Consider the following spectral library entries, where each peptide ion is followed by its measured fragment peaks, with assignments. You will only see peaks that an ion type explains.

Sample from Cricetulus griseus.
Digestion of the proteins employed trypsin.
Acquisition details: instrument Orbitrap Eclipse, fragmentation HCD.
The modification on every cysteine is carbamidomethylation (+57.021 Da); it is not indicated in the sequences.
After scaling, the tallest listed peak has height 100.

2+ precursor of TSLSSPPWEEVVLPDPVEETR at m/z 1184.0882
946.473=100 <y16²⁺>
942.453=76 <y8>
730.372=72 <y6>
1055.540=37 <y9>
1154.611=22 <y10>
1891.937=19 <y16>
1382.705=16 <y12>
1794.878=14 <y15>
738.346=12 <internal PPWEEV>
639.275=11 <internal PPWEE>
1511.754=11 <y13>
1253.671=11 <y11>
985.460=8 <b9>
510.233=7 <internal PPWE>
1312.626=6 <b12>
555.275=5 <b6-H2O>
169.134=5 <internal PV-CO>
197.128=5 <internal PV>
284.161=5 <b3-H2O>
1697.846=4 <y14>
276.166=4 <y2>
1407.711=4 <b13-H2O>
1114.508=4 <b10>
534.255=4 <y4>
1425.718=4 <b13>
740.356=4 <internal PWEEVV>
1213.551=4 <b11>
937.464=4 <y16-H2O²⁺>
458.226=4 <b5-H2O>
175.120=3 <y1>
1294.619=3 <b12-H2O>
405.210=3 <y3>
924.453=3 <y8-H2O>
989.986=3 <y17²⁺>
Confidence: secure

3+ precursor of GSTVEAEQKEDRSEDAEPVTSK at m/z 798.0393
228.097=100 <b3-H2O>
792.373=69 <precursor-NH3³⁺>
335.192=57 <y3>
531.312=52 <y5>
1015.970=50 <y18-NH3²⁺>
234.145=49 <y2>
1024.485=42 <y18²⁺>
860.412=39 <y15²⁺ isotope>
959.953=36 <y17²⁺>
831.864=31 <b15²⁺ isotope>
796.380=28 <y14²⁺ isotope>
327.164=28 <b4-H2O>
931.407=25 <b17²⁺>
667.816=24 <y12²⁺ isotope>
924.429=23 <y16²⁺>
731.394=21 <y7>
859.910=21 <y15²⁺>
795.878=20 <y14²⁺>
667.317=18 <y12²⁺>
951.441=16 <y17-NH3²⁺>
831.361=15 <b15²⁺>
1071.482=13 <b20-NH3²⁺>
1074.013=13 <y19²⁺>
317.182=13 <y3-H2O>
1015.470=12 <y18-H2O²⁺>
456.207=12 <b5-H2O>
716.342=12 <y19³⁺>
246.109=12 <b3>
345.178=11 <b4>
609.802=11 <y11²⁺>
Confidence: secure

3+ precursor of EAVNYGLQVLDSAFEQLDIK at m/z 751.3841
892.475=100 <y7>
1165.574=84 <y10>
745.403=50 <y6>
1050.544=44 <y9>
201.088=38 <b2>
1278.660=37 <y11>
974.488=31 <b9>
875.427=29 <b8>
963.511=28 <y8>
559.253=25 <b5-H2O>
634.278=25 <b6>
229.119=25 <internal LD>
858.405=23 <b8-NH3>
396.186=23 <b4-H2O>
616.372=23 <y5>
260.197=23 <y2>
747.369=23 <b7>
201.124=22 <internal LD-CO>
957.475=22 <b9-NH3>
375.226=22 <y3>
488.309=17 <y4>
729.358=17 <b7-H2O>
956.474=16 <b9-H2O>
328.186=16 <internal VLD>
617.260=16 <b6-NH3>
946.497=16 <y8-NH3>
278.114=15 <internal NY>
616.266=15 <b6-H2O>
213.158=13 <internal VL>
173.092=12 <a2>
214.119=12 <internal VN>
414.198=12 <b4>
185.165=11 <internal VL-CO>
405.175=11 <internal FEQ>
Confidence: secure

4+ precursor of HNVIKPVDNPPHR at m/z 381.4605
409.231=100 <y3>
351.177=63 <b3>
169.133=58 <internal PV-CO>
311.165=52 <y8³⁺>
252.109=42 <b2>
253.646=40 <y4²⁺>
506.282=39 <y4>
464.259=32 <b4>
175.119=32 <y1>
735.353=31 <y6>
333.168=29 <b3-H2O>
466.238=22 <y8²⁺>
500.765=20 <b9-NH3²⁺>
509.278=16 <b9²⁺>
620.326=15 <y5>
312.153=12 <internal PVD>
834.413=12 <y7>
197.128=11 <internal PV>
377.204=11 <precursor-NH3⁴⁺>
426.197=10 <internal PVDN>
452.254=10 <b8²⁺>
394.742=8 <b7²⁺>
205.119=8 <y3²⁺>
436.263=8 <a4>
Confidence: secure